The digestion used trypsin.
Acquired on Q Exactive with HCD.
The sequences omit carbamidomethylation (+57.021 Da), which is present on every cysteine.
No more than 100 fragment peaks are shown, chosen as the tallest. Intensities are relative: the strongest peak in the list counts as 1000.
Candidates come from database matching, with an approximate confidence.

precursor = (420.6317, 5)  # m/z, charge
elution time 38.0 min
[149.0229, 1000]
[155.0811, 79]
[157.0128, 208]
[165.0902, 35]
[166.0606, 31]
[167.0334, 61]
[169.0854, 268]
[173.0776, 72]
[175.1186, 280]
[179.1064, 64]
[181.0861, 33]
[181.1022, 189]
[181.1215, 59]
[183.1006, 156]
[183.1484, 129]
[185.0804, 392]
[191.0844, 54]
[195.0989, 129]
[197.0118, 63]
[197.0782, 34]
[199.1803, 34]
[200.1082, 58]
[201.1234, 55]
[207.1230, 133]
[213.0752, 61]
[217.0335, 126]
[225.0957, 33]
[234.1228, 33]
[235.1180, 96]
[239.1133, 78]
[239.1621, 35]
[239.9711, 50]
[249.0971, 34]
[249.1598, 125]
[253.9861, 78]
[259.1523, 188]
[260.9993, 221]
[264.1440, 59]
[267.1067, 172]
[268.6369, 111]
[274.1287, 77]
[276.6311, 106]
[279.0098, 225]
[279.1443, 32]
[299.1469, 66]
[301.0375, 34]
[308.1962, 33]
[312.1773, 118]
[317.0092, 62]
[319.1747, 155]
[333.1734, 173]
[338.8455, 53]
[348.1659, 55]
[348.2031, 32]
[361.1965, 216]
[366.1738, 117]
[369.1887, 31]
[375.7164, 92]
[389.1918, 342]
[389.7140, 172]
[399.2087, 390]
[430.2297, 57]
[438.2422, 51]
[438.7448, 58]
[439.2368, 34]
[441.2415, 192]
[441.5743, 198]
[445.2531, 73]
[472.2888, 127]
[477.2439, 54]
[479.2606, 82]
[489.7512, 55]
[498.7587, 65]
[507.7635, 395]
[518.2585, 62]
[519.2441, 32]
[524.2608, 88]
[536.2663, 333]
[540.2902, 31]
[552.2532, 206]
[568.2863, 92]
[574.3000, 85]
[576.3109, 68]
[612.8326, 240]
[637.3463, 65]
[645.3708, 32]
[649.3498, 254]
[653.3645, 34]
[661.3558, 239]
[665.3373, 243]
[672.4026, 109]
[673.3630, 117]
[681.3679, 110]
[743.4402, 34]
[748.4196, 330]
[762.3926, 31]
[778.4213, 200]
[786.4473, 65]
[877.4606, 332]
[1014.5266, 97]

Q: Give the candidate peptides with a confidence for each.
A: PGPHYLLPPIHEVIHSHR
ID confidence: 99%

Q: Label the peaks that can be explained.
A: 507.7635 is y8^2, 399.2087 is y3, 389.1918 is b4, 536.2663 is y4, 877.4606 is y7, 748.4196 is y6, 175.1186 is y1, 649.3498 is y5, 665.3373 is b6, 612.8326 is y10^2, 661.3558 is y11^2, 361.1965 is a4, 552.2532 is b5, 778.4213 is b7, 441.5743 is y11^3+i, 441.2415 is y11^3, 333.1734 is b6^2, 389.7140 is b7^2, 267.1067 is int(HE), 207.1230 is int(PH-CO), 195.0989 is b4^2, 312.1773 is y2, 673.3630 is int(PPIHEV), 366.1738 is int(HEV), 268.6369 is y4^2, 276.6311 is b5^2, 1014.5266 is y8, 235.1180 is int(PH), 524.2608 is a5, 574.3000 is int(PPIHE), 479.2606 is int(IHEV), 155.0811 is b2, 239.1133 is int(HE-CO), 445.2531 is int(PPIH), 576.3109 is int(PIHEV), 637.3463 is a6, 498.7587 is y8-H2O^2, 518.2585 is y4-H2O, 200.1082 is y3^2, 430.2297 is y7-H2O^2, 348.1659 is int(HEV-H2O), 477.2439 is int(PIHE), 338.8455 is y8^3, 438.2422 is b8^2, 439.2368 is y7^2, 249.0971 is int(HE-H2O), 225.0957 is int(HS), 234.1228 is b3-H2O, 308.1962 is int(LPP), 348.2031 is int(PIH), 519.2441 is y4-NH3

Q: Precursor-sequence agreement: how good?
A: By calculation the m/z is 420.6318, which means an error of -0.2 ppm.

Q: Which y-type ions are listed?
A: y1, y2, y3, y4, y5, y6, y7, y8, y10 and y11.

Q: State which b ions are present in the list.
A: b2, b4, b5, b6, b7 and b8.

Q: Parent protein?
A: Hyaluronan and proteoglycan link protein 2 (HAPLN2, Q9GZV7), residues 32 to 49.